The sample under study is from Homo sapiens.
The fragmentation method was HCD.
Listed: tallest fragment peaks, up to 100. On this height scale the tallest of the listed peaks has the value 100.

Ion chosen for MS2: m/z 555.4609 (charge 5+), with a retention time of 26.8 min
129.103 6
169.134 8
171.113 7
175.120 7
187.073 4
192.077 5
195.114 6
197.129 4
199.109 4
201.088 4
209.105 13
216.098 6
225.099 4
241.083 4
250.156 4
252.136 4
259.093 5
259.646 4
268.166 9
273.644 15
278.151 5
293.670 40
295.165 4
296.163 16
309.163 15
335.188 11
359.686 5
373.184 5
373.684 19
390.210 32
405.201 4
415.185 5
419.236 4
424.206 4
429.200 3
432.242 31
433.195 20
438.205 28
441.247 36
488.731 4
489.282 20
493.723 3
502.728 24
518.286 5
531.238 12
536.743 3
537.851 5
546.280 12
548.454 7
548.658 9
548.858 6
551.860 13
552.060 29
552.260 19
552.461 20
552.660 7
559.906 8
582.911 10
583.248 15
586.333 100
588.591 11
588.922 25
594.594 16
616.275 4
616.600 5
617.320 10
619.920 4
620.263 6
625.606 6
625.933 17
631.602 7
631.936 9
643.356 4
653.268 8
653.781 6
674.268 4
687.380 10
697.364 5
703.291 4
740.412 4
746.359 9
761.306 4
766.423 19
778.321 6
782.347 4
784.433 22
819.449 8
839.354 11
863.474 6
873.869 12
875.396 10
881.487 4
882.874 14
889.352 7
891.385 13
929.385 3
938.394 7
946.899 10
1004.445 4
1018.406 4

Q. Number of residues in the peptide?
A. Its length is 25 residues.

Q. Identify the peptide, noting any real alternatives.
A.
1. AHSHLAEEEGEDKEDSQPPTPVSQR	confident, 99%

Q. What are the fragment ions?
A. y1 at 175.120, y3 at 390.210, y4 at 489.282, y5 at 586.333, y5 2+ at 293.670, y6 at 687.380, y7 at 784.433, y8 at 881.487, y8 2+ at 441.247, b2 at 209.105, b4 at 433.195, b5 at 546.280, b5 2+ at 273.644, b6 at 617.320, b6 2+ at 309.163, b7 at 746.359, b7 2+ at 373.684, b8 at 875.396, b8 2+ at 438.205, b9 at 1004.445, b9 2+ at 502.728, b10 2+ at 531.238, b12 2+ at 653.268, b15 2+ at 839.354, b15 3+ at 559.906, b16 2+ at 882.874, b16 3+ at 588.922, b17 2+ at 946.899, b17 3+ at 631.602, y3-NH3 at 373.184, y6-H2O 2+ at 335.188, y7-H2O at 766.423, y8-H2O at 863.474, y8-H2O 2+ at 432.242, b4-H2O at 415.185, b8-H2O 2+ at 429.200, b9-H2O 2+ at 493.723, b16-H2O 2+ at 873.869, b17-NH3 2+ at 938.394, a4 at 405.201, a5 at 518.286, parent-H2O 5+ at 551.860, parent-NH3 5+ at 552.060, internal PV-CO at 169.134, internal PT-CO at 171.113, internal EG at 187.073, internal PP at 195.114, internal PV at 197.129, internal PT at 199.109, internal AE at 201.088, internal SQ at 216.098, internal HS at 225.099, internal EE-H2O at 241.083, internal EE at 259.093, internal PPT-H2O at 278.151, internal PPT at 296.163, parent-NH3 5+ iso1 at 552.260, parent-NH3 5+ iso2 at 552.461, parent-NH3 5+ iso3 at 552.660, b17 3+ iso1 at 631.936

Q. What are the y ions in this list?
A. y1, y3, y4, y5, y6, y7 and y8.

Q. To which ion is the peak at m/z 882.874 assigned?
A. The peak at m/z 882.874 is b16 2+: the first 16 residues (AHSHLAEEEGEDKEDS), charge 2+.